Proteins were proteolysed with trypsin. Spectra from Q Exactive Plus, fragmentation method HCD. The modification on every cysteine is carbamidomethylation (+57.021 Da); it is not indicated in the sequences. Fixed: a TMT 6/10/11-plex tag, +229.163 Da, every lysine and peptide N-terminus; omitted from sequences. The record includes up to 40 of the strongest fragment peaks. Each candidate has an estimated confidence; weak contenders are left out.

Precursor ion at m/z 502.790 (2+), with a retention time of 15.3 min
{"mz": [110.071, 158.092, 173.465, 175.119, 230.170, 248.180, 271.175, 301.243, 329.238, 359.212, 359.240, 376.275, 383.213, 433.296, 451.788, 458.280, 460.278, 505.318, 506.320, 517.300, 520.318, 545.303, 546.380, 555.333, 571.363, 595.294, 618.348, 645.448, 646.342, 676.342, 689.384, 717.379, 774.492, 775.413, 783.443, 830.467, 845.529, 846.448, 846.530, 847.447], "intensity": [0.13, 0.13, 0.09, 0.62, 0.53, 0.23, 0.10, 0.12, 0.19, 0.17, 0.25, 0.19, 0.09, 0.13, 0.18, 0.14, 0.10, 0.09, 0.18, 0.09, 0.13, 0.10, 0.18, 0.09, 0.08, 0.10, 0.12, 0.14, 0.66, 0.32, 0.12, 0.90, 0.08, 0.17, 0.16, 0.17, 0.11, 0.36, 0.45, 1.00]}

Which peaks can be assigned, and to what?
m/z 717.379: b5
m/z 646.342: b4
m/z 175.119: y1
m/z 230.170: tag ion
m/z 676.342: y6
m/z 359.240: y3
m/z 329.238: b1
m/z 830.467: b6
m/z 158.092: y1-NH3
m/z 618.348: a4
m/z 689.384: a5
m/z 301.243: a1
m/z 271.175: y2-NH3
m/z 545.303: y5
m/z 460.278: b2
m/z 517.300: b3

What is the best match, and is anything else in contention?
VMGEAIR
Match confidence: 99%